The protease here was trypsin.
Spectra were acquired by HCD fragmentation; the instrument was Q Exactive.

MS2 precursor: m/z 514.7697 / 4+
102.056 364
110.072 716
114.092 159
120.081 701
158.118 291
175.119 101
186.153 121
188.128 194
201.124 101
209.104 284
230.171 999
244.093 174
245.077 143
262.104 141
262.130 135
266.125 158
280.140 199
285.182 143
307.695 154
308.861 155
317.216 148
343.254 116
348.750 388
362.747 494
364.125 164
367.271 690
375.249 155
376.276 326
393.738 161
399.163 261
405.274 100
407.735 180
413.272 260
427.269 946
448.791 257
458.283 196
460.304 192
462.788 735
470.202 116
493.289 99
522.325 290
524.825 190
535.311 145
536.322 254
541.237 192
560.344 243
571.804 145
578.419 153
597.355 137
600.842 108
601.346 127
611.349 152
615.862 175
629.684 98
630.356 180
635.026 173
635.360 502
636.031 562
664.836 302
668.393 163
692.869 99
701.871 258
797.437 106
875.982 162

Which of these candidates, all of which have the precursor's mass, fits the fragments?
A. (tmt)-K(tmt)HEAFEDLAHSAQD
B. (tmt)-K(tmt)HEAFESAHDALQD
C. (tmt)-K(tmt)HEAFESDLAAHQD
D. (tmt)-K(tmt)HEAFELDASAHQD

Best fit: C
Matched b and y ions per candidate: 8 for A, 8 for B, 12 for C and 10 for D.

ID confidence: firm, 99%
Peak identities:
230.171  whole tag
427.269  b3^2
462.788  b4^2
110.072  H immonium
120.081  F immonium
635.360  b7-18^2
362.747  b2^2
102.056  E immonium
399.163  y3
701.871  b8^2
536.322  b5^2
280.140  internal AAH
541.237  y5
244.093  y2-18
308.861  b4^3
285.182  b3^3
245.077  y2-17
262.104  y2
601.346  b6^2 iso1
470.202  y4
600.842  b6^2
692.869  b8-18^2